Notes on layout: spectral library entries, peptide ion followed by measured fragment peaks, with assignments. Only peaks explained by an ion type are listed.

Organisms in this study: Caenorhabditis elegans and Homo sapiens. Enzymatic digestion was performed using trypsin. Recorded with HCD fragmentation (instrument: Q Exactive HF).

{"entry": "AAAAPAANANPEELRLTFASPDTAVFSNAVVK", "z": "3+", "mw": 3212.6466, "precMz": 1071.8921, "Mz": [240.134, 246.181, 257.124, 257.160, 273.119, 285.156, 311.171, 314.134, 345.249, 354.176, 372.187, 382.211, 385.172, 416.286, 420.187, 425.213, 453.248, 484.243, 524.288, 530.331, 539.257, 617.363, 764.431, 863.502, 903.418, 934.540, 1035.584, 1187.625, 1196.143, 1244.635, 1247.663, 1253.158, 1253.654, 1288.673, 1289.172, 1334.689, 1345.682, 1346.182, 1381.230, 1405.736, 1416.722, 1417.219, 1456.737, 1465.250, 1552.800], "abundance": [100.0, 40.2, 9.7, 65.5, 14.2, 77.8, 45.7, 11.0, 28.2, 44.1, 10.3, 30.1, 11.8, 21.3, 20.1, 41.1, 28.7, 13.7, 11.4, 17.4, 39.8, 36.3, 47.4, 21.4, 10.3, 12.0, 32.9, 12.4, 71.5, 11.0, 43.7, 26.9, 57.2, 18.6, 41.9, 24.3, 25.0, 55.4, 18.9, 11.2, 15.4, 36.8, 17.4, 65.3, 9.4], "ion": ["int AAP", "y2+", "int AAN", "a4+", "int SNA", "b4+", "int AAAP", "int PDT", "y3+", "int PAAN", "int SNAV", "b5+", "int PDTA", "y4+", "int FSNA", "int PAANA", "b6+", "int PDTAV", "b7+", "y5+", "int PAANAN", "y6+", "y7+", "y8+", "b11-NH3+", "y9+", "y10+", "y22-NH3++", "y22++", "y23-NH3++", "y12+", "y23++", "y23++ isotope", "y24++", "y24++ isotope", "y13+", "y25++", "y25++ isotope", "y26++", "y14+", "y27++", "y27++ isotope", "y28-NH3++", "y28++", "y15+"]}
Assignment confidence: 99%